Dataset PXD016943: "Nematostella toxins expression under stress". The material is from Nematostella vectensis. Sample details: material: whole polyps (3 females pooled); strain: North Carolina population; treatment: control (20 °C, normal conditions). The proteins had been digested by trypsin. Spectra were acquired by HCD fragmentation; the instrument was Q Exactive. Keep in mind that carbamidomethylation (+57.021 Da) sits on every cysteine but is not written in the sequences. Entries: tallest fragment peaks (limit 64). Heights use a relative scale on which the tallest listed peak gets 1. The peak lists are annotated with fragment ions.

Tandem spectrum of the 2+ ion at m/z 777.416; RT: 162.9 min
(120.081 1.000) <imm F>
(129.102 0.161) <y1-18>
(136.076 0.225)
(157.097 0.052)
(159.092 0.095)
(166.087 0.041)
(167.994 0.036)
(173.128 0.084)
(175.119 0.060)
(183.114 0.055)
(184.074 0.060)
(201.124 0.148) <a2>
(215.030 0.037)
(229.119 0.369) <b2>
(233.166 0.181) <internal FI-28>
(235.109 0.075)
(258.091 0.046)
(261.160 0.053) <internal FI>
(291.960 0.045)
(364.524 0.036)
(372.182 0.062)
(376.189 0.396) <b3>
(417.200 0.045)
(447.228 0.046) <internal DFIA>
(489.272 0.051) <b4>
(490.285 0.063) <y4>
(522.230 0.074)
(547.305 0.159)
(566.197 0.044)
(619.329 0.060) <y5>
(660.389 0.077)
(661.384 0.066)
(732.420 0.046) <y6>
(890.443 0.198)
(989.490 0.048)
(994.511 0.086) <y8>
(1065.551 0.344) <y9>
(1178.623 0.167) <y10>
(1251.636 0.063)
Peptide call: IDFIADFLETIEK
Match confidence: 0.99
Mods: none
Chemical formula: C73H112N14O23
Theoretical neutral mass: 1552.8025 Da
Share of listed intensity explained: 64%
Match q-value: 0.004
Taxon: Nematostella vectensis
Termini: one end was not made by the enzyme
Order not shown by the fragments: I1-D2, D6-F7, T10-K13